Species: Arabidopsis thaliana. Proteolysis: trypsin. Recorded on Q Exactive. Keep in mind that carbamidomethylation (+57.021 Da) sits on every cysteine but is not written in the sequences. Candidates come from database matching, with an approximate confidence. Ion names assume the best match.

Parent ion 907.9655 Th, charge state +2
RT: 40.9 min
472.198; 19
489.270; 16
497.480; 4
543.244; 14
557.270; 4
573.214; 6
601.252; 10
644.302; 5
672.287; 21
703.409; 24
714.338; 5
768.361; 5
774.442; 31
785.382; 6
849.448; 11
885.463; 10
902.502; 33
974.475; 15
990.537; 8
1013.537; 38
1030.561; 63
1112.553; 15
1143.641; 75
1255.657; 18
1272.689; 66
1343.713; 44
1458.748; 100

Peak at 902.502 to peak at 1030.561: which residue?
gap=128.059; residue=glutamine (Q); residue mass=128.059

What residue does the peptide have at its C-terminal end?
Lysine, i.e. K.

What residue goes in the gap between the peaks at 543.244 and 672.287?
Observed difference: 129.043. Matching residue: glutamate (E). Residue mass: 129.043.

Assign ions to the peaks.
y4 489.27, y6 +LT 703.41, y7 +A 774.44, y8 +Q 902.50, y9 +Q 1030.56, y10 +I 1143.64, y11 +E 1272.69, y12 +A 1343.71, y13 +D 1458.75, b6 543.24, b7 +E 672.29, b8 +I 785.38, y8-NH3 885.46, y9-NH3 1013.54, y11-NH3 1255.66

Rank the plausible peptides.
AADVDAEIQQALTNEVK
Conf.: 99%

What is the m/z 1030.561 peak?
What appears at m/z 1030.561 is y9, namely the last 9 residues (QQALTNEVK), charge 1+.

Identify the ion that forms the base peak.
You are looking at y13 at m/z 1458.748, which corresponds to the last 13 residues (DAEIQQALTNEVK), charge 1+.